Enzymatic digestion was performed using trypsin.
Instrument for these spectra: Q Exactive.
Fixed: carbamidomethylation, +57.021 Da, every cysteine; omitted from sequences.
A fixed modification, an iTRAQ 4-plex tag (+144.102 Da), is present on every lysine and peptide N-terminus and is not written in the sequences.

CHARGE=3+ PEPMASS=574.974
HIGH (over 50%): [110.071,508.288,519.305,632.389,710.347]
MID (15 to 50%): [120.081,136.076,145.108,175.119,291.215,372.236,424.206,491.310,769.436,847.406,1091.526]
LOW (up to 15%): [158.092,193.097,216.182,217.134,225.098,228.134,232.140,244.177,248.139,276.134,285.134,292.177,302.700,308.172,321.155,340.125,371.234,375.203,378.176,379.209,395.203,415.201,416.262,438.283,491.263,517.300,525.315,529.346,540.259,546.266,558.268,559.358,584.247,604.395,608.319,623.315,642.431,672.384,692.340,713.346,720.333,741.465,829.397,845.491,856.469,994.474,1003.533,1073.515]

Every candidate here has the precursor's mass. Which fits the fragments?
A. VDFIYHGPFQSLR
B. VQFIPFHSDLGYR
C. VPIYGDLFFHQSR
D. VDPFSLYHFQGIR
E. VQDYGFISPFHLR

VQFIPFHSDLGYR, labeled B. Compare the matched b and y ions: 2 for A, 15 for B, 2 for C, 3 for D and 3 for E.

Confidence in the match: near certain, 99%
Peak labels: y1 175.119 | y3 395.203 | y4 508.288 | y5 623.315 | y6 710.347 | y7 847.406 | y7++ 424.206 | y8 994.474 | y9 1091.526 | y9++ 546.266 | b1 244.177 | b2 372.236 | b3 519.305 | b4 632.389 | b9++ 608.319 | y1-NH3 158.092 | y2-NH3 321.155 | y3-NH3 378.176 | y4-NH3 491.263 | y6-H2O 692.340 | y7-H2O 829.397 | y7-H2O++ 415.201 | y9-H2O 1073.515 | a1 216.182 | a3 491.310 | a4 604.395 | int. HS 225.098 | int. QF-CO 248.139 | int. QF 276.134 | int. FH 285.134 | int. HSD 340.125 | int. PFHSD 584.247 | imm H 110.071 | imm F 120.081 | imm Y 136.076 | whole tag 145.108